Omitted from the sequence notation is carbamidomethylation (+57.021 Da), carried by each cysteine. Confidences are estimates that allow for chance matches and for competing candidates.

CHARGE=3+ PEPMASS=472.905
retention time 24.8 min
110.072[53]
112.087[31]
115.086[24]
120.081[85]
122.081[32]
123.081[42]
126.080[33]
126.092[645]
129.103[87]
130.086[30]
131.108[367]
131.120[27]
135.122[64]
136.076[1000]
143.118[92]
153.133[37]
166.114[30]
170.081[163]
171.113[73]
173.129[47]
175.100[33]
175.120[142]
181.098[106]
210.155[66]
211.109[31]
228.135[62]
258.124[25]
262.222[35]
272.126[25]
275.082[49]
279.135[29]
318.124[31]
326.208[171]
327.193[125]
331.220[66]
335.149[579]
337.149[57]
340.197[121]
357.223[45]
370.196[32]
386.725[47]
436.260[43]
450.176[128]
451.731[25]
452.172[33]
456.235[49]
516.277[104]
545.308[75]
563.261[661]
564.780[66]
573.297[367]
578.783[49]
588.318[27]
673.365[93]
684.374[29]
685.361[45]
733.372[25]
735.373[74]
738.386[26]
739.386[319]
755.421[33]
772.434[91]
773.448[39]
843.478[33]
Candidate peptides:
1. GK[Malonyl]NCVAIAADRR [fairly confident]
Mods: malonylation on K2 | Molecular formula: C56H97N21O20S | Calculated mass: 1415.6939 Da | Backbone bonds with an ion: 7 of 11 | Protein match: Proteasome subunit beta type-3 (Psmb3, Q9R1P1) | Protein positions: 16-27 | Neutral mass: 1415.693 Da | Order taken from the database: G1-K2, A6-I7, A8-D10
Peak identities:
110.072[53] <?>
112.087[31] <immonium R-NH3>
115.086[24] <?>
120.081[85] <?>
122.081[32] <?>
123.081[42] <?>
126.080[33] <?>
126.092[645] <?>
129.103[87] <?>
130.086[30] <?>
131.108[367] <?>
131.120[27] <?>
135.122[64] <?>
136.076[1000] <?>
143.118[92] <?>
153.133[37] <?>
166.114[30] <y2²⁺>
170.081[163] <?>
171.113[73] <?>
173.129[47] <?>
175.100[33] <?>
175.120[142] <y1>
181.098[106] <?>
210.155[66] <?>
211.109[31] <?>
228.135[62] <?>
258.124[25] <?>
262.222[35] <?>
272.126[25] <b2>
275.082[49] <?>
279.135[29] <?>
318.124[31] <?>
326.208[171] <?>
327.193[125] <?>
331.220[66] <y2>
335.149[579] <?>
337.149[57] <?>
340.197[121] <?>
357.223[45] <?>
370.196[32] <?>
386.725[47] <y7²⁺>
436.260[43] <y8²⁺>
450.176[128] <?>
451.731[25] <?>
452.172[33] <?>
456.235[49] <?>
516.277[104] <y9²⁺>
545.308[75] <?>
563.261[661] <?>
564.780[66] <y10-NH3²⁺>
573.297[367] <y10²⁺>
578.783[49] <?>
588.318[27] <y5>
673.365[93] <?>
684.374[29] <y6-NH3>
685.361[45] <?>
733.372[25] <?>
735.373[74] <?>
738.386[26] <?>
739.386[319] <?>
755.421[33] <y7-NH3>
772.434[91] <y7>
773.448[39] <?>
843.478[33] <?>

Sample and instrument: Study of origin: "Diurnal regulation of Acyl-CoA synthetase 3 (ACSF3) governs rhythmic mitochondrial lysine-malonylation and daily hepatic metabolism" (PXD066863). Sample source (organism): Mus musculus. The study asks how the mitochondrial enzyme ACSF3 drives daily rhythms of protein lysine malonylation and hepatic metabolism. Livers from control shRNA and Acsf3 knockdown mice were collected around the clock, spiked with a common heavy SILAC liver reference, and malonylated peptides were enriched and quantified. Liver extracts in 8 M urea with inhibitors, mixed with heavy SILAC reference, reduced, alkylated, LysC/trypsin digested, HLB desalted; anti-malonyl-lysine immunoaffinity enrichment; nanoLC C18 90-min gradient on Orbitrap Exploris 480. Recorded for this sample: material: liver; genotype: Acsf3 knockdown (sh-Acsf3); time: 21 hour; extract: anti-malonyl-lysine antibody enrichment; spike-in: heavy SILAC liver reference mix. Protease used: trypsin. Instrument and fragmentation method: Orbitrap Exploris 480, HCD.